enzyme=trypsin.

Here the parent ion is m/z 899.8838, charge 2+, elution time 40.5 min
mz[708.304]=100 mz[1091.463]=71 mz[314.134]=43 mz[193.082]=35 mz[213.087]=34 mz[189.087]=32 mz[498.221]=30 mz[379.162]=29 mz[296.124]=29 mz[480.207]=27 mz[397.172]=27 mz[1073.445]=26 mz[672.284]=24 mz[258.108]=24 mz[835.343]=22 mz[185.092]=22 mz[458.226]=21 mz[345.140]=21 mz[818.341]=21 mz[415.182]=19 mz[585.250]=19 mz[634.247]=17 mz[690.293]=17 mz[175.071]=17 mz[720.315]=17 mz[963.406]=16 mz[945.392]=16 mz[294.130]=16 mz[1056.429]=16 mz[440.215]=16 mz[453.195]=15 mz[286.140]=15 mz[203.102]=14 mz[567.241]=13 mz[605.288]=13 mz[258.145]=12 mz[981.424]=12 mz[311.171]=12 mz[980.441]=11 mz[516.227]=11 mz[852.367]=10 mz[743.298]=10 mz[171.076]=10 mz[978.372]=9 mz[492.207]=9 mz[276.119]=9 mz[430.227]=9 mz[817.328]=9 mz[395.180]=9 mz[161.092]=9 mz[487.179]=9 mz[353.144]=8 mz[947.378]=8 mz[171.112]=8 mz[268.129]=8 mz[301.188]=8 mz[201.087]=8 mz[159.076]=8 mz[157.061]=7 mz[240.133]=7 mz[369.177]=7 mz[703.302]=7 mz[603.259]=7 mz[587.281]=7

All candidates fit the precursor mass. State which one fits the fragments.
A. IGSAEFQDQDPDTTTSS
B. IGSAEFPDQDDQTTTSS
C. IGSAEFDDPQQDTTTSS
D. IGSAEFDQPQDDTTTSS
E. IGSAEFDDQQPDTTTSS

E

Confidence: 99%
Peak identities: [(708.304, "y7"), (1091.463, "b10"), (314.134, "int. PDT"), (193.082, "y2"), (213.087, "int. PD"), (189.087, "int. TS"), (296.124, "int. PDT-H2O"), (1073.445, "b10-H2O"), (835.343, "b8"), (185.092, "int. PD-CO"), (458.226, "b5"), (345.140, "int. GSAE"), (818.341, "y8-H2O"), (415.182, "int. PDTT"), (690.293, "y7-H2O"), (175.071, "y2-H2O"), (720.315, "b7"), (963.406, "b9"), (945.392, "b9-H2O"), (294.130, "y3"), (440.215, "b5-H2O"), (203.102, "int. TT"), (605.288, "b6"), (258.145, "b3"), (311.171, "b4-H2O"), (516.227, "int. PDTTT"), (171.076, "int. TS-H2O"), (276.119, "y3-H2O"), (430.227, "a5"), (817.328, "b8-H2O"), (395.180, "y4"), (161.092, "int. TS-CO"), (487.179, "int. DDQQ"), (947.378, "y9-NH3"), (171.112, "b2"), (201.087, "int. AE"), (159.076, "int. SA"), (240.133, "b3-H2O"), (603.259, "int. PDTTTS"), (587.281, "b6-H2O")]